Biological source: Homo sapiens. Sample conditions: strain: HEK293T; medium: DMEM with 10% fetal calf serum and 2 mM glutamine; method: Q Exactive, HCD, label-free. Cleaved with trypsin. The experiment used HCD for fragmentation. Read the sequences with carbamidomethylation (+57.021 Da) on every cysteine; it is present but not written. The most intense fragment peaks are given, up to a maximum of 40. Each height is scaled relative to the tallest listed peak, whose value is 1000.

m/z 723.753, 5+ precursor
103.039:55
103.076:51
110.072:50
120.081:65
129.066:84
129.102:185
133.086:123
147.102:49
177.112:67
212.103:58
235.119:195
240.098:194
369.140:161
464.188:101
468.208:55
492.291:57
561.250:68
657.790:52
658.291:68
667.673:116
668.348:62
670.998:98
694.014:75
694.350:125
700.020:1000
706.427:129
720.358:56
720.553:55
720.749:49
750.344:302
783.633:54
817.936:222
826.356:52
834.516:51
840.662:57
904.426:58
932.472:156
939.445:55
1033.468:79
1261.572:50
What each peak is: 492.291 y4, 706.427 y6 +TL, 834.516 y7 +K, 817.936 y15²⁺, 932.472 y17²⁺ +ND, 667.673 y18³⁺ +H, 700.020 y19³⁺ +P, 668.348 y12-NH3²⁺, 240.098 b2-NH3, 369.140 b3-NH3, 468.208 b4-NH3, 826.356 b7-H2O, 939.445 b8-H2O, 750.344 b12-H2O²⁺, 720.358 precursor-NH3⁵⁺, 212.103 int(PN), 235.119 int(PH), 464.188 int(DPHN), 561.250 int(KMWD), 110.072 imm H, 120.081 imm F, 720.553 precursor-NH3⁵⁺ 13C, 720.749 precursor-NH3⁵⁺ 13C2
Sequence: QQEVETELKMWDPHNDPNAQGDAFKTLFVAR - 60%